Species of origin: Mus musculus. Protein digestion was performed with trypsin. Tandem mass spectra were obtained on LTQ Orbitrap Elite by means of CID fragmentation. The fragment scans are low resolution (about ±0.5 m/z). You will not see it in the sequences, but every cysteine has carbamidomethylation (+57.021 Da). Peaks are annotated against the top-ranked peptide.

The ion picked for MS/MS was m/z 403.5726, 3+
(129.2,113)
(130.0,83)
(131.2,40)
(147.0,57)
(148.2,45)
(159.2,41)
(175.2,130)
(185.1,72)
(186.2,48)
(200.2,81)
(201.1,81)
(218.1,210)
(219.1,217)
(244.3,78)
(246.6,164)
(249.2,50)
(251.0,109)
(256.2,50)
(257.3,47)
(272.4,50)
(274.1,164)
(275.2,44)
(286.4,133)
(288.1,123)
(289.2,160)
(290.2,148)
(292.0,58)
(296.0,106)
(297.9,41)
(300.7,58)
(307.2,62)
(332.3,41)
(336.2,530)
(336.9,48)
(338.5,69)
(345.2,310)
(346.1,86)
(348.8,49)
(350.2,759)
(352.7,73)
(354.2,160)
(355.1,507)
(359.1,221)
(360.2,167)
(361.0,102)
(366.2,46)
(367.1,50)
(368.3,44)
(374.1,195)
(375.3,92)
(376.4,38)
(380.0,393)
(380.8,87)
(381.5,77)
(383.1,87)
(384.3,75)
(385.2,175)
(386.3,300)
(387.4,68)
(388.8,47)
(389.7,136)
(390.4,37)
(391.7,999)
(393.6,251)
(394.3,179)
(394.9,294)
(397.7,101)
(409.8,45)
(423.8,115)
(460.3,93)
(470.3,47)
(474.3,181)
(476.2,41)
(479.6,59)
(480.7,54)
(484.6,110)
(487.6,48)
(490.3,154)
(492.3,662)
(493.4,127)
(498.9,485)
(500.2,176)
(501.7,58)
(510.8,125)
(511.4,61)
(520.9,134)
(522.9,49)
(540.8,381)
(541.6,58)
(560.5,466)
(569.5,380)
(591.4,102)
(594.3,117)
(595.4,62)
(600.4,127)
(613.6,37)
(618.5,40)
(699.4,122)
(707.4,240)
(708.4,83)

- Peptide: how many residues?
  Residues: 11.

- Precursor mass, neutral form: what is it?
  That works out to 1207.696 Da: (m/z − 1.00728) × 3.

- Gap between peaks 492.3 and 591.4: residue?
  The gap amounts to 99.1; the matching residue is valine (V) at residue mass 99.1.

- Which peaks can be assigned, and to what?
  y1 +K	147.0
y3 +TP	345.2
y4 +F	492.3
y5 +V	591.4
y8++ +FKL	490.3
y9++ +T	540.8
y10++ +G	569.5
y10+++	380.0
b7-H2O++	350.2
b2 or y1-H2O	129.2
b4-H2O or b7++	359.1
y4-H2O or b9-H2O++	474.3
precursor-H2O+++	397.7
y4 13C	493.4

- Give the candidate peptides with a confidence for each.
  * AGTFKLVFTPK | 99%

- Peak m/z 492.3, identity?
  m/z 492.3 is assigned as y4, that is, the last 4 residues (FTPK), charge 1+.